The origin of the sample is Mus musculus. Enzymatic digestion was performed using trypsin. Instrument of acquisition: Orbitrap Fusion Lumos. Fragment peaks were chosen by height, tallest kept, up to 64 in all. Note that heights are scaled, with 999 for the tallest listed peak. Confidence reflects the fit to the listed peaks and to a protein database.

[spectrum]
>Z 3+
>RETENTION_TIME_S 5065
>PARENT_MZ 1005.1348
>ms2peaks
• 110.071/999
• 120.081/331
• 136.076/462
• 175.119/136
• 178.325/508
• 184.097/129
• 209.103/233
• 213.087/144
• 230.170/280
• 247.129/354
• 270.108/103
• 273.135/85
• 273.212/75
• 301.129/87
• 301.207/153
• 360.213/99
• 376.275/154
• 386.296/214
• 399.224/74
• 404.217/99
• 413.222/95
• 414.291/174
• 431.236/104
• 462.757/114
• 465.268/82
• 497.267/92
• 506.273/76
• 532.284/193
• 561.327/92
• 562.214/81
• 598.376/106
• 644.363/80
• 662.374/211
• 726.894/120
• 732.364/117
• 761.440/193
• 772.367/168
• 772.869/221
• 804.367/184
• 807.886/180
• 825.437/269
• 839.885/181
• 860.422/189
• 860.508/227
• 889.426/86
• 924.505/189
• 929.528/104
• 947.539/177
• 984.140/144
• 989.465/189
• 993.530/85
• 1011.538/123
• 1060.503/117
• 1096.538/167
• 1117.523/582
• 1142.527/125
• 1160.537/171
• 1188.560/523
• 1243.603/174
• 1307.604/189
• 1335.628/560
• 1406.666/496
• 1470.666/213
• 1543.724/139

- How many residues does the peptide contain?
  Number of residues: 25.

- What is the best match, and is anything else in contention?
  (tmt)-AIM(ox)TYVSC(mmts)FYHAFAGAEQAETAANR, very high

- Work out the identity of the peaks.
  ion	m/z
y1	175.119
y4	431.236
y5	532.284
y7	732.364
y8	860.422
y9	989.465
y10	1060.503
y11	1117.523
y12	1188.560
y13	1335.628
y14	1406.666
y15	1543.724
y15²⁺	772.367
b1	301.207
b2	414.291
b3	561.327
b4	662.374
b5	825.437
b6	924.505
b7	1011.538
b8	1160.537
b9	1307.604
b10	1470.666
b11²⁺	804.367
b12²⁺	839.885
y4-H2O	413.222
b4-CH4SO	598.376
b4-H2O	644.363
b5-CH4SO	761.440
b6-CH4SO	860.508
b7-CH4SO	947.539
b7-H2O	993.530
b8-CH4SO	1096.538
b8-H2O	1142.527
b9-CH4SO	1243.603
a1	273.212
a2	386.296
internal-HA	209.103
internal-YH-CO	273.135
internal-YH	301.129
imm H	110.071
imm F	120.081
imm Y	136.076
whole tag	230.170
y15²⁺ M+1	772.869

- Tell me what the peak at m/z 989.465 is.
  The ion y9 accounts for m/z 989.465: the last 9 residues (EQAETAANR), charge 1+.